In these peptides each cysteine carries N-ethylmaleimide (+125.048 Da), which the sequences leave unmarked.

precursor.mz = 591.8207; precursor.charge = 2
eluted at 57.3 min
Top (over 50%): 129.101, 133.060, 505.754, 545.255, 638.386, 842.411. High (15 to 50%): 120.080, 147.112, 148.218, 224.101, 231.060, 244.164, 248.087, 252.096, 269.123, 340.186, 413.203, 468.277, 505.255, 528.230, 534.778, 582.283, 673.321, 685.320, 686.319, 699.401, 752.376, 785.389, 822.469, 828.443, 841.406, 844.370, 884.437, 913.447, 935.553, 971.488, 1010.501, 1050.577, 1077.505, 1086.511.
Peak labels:
- y1 +N, 133.060
- y2 +D, 248.087
- y5 +PSL, 545.255
- y8 +PEI, 884.437
- b6, 638.386
- b8 +PS, 822.469
- b9 +L, 935.553
- b9++, 468.277
- b10 +D, 1050.577
- y2-NH3, 231.060
- y5-NH3, 528.230
- internal PEI, 340.186
- internal PSLD, 413.203
Likeliest peptide: GLKPEIPSLDN [99%]
Mods: none; Elemental formula: C52H87N13O18; Calculated monoisotopic mass: 1181.6292 Da; Error: -2.0 ppm; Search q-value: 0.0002; Precursor neutral mass: 1181.627 Da

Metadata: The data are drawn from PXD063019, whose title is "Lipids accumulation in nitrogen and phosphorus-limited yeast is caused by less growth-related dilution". Species in the dataset: Yarrowia lipolytica and Rhodotorula toruloides. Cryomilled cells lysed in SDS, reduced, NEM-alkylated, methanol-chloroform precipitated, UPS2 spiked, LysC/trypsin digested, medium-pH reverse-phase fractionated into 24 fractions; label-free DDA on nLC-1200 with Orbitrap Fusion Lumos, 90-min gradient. Conditions of this sample: strain: IFO0880; material: cells; method: label-free data-dependent acquisition, Orbitrap Fusion Lumos. Protein cleavage by trypsin. The technique used to fragment the peptides was HCD.